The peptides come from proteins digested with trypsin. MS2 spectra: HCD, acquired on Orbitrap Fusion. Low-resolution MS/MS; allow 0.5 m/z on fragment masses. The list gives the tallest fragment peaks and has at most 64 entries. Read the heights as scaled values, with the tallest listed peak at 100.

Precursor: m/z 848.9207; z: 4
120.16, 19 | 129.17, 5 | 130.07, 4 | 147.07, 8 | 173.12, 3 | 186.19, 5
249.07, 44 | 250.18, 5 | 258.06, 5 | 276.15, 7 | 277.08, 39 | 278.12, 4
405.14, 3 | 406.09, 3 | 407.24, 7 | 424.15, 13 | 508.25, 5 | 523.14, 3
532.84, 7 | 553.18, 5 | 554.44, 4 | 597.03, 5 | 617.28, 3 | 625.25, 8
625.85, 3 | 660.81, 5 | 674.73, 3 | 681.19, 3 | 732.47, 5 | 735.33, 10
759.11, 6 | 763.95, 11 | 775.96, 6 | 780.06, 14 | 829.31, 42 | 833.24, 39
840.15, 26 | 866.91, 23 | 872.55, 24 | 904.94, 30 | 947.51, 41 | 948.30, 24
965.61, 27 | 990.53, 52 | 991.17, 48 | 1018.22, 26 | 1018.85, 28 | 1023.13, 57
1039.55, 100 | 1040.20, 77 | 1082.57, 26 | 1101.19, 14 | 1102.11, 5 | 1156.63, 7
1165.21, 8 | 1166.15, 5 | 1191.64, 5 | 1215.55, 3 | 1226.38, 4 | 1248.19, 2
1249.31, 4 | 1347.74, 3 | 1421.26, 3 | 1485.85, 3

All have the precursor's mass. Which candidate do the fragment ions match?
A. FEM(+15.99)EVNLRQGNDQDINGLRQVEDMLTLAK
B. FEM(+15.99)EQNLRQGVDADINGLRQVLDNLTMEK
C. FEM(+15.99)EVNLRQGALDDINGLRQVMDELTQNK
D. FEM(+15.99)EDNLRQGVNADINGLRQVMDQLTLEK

Answer: B

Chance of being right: 0.99
Interpreted peaks:
  120.16 F immonium
  129.17 y1-H2O
  147.07 y1
  249.07 a2
  258.06 y2-H2O
  276.15 y2
  277.08 b2
  407.24 y3
  424.15 b3
  508.25 y4
  532.84 b8^2+
  553.18 b4
  597.03 b9^2+
  625.25 b10^2+
  674.73 b11^2+
  681.19 b5
  732.47 b12^2+
  735.33 y6
  829.31 y22^3+
  833.24 y7-NH3
  866.91 y23^3+
  872.55 y15^2+
  904.94 y24^3+
  947.51 y25^3+
  965.61 y17^2+
  990.53 y26^3+
  1023.13 y18^2+
  1039.55 y27^3+
  1040.20 b27^3+
  1082.57 y28^3+
  1101.19 y20^2+
  1165.21 y21^2+
  1215.55 b21^2+
  1347.74 y24-H2O^2+